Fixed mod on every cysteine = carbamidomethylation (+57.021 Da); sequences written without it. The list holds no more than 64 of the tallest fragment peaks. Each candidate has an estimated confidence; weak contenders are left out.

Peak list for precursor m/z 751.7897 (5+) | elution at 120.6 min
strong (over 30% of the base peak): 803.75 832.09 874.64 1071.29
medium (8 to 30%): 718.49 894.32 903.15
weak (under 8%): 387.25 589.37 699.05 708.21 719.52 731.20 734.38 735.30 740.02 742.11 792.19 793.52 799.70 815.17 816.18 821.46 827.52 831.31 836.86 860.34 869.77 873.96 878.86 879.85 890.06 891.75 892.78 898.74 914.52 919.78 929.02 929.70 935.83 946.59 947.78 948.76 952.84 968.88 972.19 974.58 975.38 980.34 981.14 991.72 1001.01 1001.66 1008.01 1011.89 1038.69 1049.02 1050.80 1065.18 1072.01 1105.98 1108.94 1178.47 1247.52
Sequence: FNGIIPISQLSTHHIDSPSEVVK[Label:13C(6)15N(2)]EGDEVEAYVTK[Label:13C(6)15N(2)], 0.99
Chemical formula: C154[13C]12H260N38[15N]4O56 | Share of listed intensity explained: 14% | Bonds covered: 6 of 33 | Protein match: Small ribosomal subunit protein bS1 (rpsA, Q99U14) | Residues: 40-73 | Precursor neutral mass: 3753.912 Da | Residues the ladder does not order: F1-I5, P6-I15, D16-K23, E24-D26, E27-V28, A30-K34
Assignments: y5 at 589.37, y6 +E at 718.49, y8 +EV at 946.59, y11 +EGD at 1247.52, y19²⁺ at 1049.02, y29³⁺ at 1071.29, y6+i at 719.52

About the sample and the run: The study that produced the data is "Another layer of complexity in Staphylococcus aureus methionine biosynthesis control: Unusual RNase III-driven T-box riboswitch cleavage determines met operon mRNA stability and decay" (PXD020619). The sample was prepared from Staphylococcus aureus subsp. aureus str. Newman. Peptides were generated by digestion with trypsin. Fragmentation used: CID. Fragment m/z values are accurate only to about 0.5.